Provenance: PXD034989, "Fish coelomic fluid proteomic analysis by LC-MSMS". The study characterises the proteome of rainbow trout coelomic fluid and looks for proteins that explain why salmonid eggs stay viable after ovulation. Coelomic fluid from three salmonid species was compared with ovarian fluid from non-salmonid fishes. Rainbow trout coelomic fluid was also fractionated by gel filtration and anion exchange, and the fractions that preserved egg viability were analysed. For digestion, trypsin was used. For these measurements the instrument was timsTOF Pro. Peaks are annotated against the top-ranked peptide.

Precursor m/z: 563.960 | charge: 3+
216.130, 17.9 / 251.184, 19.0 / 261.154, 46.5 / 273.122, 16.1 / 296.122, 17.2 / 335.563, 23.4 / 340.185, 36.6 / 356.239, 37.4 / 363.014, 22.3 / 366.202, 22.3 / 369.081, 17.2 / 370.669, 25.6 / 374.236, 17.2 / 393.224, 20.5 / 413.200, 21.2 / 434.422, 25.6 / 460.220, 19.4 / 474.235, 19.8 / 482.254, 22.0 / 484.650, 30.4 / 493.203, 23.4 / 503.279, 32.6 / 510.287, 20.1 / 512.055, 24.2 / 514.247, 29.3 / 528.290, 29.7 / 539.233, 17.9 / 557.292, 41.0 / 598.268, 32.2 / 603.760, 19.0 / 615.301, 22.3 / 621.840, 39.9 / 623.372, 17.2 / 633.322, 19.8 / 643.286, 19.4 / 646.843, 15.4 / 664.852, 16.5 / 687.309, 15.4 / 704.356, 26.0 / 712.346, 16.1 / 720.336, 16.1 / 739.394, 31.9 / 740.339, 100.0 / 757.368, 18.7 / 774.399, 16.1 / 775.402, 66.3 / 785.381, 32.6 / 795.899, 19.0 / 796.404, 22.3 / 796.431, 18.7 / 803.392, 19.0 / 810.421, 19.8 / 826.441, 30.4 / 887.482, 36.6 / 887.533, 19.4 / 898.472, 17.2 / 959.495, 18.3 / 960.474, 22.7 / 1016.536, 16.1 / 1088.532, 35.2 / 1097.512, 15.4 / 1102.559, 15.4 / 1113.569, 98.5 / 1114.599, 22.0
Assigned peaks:
y2	261.154
y3	374.236
y4	503.279
y7	774.399
y8	887.482
y9	1016.536
y10	1113.569
y10 2+	557.292
y12 2+	664.852
y14 2+	795.899
b7	803.392
y5-NH3	615.301
y7-NH3	757.368
b7-H2O	785.381
b8-H2O	898.472
int(PEI)	340.185
y14 2+ isotope	796.404
Match: VDFSKPEIAAEEINK
Confidence: confident
Mods: none; Formula: C75H120N18O26; Explained intensity: 30%; Backbone bonds with an ion: 9 of 14; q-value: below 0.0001; Measured neutral mass: 1688.858 Da; Order not fixed by the main ion series: D2-F3, S4-K5, A9-E11, N14-K15